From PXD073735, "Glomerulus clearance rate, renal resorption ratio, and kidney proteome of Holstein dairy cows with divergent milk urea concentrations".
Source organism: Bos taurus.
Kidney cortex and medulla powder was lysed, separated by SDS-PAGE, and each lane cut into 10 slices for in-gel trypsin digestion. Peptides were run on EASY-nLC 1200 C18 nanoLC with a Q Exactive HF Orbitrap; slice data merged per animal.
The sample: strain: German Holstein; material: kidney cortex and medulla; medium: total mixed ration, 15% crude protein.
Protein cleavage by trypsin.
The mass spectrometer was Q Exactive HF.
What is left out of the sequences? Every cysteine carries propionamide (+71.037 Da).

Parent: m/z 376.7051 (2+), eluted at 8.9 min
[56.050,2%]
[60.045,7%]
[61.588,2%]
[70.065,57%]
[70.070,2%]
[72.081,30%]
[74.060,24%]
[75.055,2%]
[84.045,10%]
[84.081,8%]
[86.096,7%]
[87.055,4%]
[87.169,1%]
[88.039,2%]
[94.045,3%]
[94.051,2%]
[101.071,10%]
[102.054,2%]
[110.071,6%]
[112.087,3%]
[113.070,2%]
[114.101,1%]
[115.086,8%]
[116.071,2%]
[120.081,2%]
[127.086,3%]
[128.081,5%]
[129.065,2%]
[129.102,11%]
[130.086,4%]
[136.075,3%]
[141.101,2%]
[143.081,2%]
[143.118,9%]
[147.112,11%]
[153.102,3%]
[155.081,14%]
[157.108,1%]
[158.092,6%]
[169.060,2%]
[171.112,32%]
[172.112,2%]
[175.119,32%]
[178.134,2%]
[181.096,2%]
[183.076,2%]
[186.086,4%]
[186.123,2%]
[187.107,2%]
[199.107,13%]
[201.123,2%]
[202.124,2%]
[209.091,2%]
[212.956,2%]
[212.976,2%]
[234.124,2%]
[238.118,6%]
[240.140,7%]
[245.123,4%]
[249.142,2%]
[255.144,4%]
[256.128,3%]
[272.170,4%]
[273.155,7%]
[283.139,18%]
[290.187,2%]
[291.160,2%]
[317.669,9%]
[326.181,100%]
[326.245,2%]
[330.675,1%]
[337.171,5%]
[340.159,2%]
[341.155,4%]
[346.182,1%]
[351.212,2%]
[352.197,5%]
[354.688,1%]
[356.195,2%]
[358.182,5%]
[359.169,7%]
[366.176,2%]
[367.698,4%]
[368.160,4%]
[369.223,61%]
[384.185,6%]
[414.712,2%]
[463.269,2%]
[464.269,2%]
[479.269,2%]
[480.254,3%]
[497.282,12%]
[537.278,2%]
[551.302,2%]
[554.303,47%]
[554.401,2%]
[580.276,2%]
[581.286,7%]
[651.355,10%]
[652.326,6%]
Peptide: TPGQPPR, probability 0.99
Modifications: none
Elemental formula: C32H53N11O10
Calculated monoisotopic mass: 751.3977 Da
Precursor error: -2.7 ppm
Cleavages seen: 6 of 6
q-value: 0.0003
Protein match: Tubulin-folding cofactor B (TBCB, Q5E951)
Order not shown by the fragments: none
Identified fragments: 175.119 = y1; 272.170 = y2; 369.223 = y3; 497.282 = y4; 249.142 = y4²⁺; 554.303 = y5; 651.355 = y6; 326.181 = y6²⁺; 199.107 = b2; 256.128 = b3; 384.185 = b4; 157.108 = y1-H2O; 158.092 = y1-NH3; 255.144 = y2-NH3; 351.212 = y3-H2O; 352.197 = y3-NH3; 479.269 = y4-H2O; 480.254 = y4-NH3; 537.278 = y5-NH3; 317.669 = y6-NH3²⁺; 181.096 = b2-H2O; 238.118 = b3-H2O; 366.176 = b4-H2O; 74.060 = a1; 171.112 = a2; 356.195 = a4; 367.698 = parent-H2O²⁺; 127.086 = int(PG-CO); 155.081 = int(PG); 186.086 = int(GQ); 283.139 = int(PGQ); 70.065 = imm. P; 84.045 = imm. Q-NH3; 101.071 = imm. Q; 112.087 = imm. R-NH3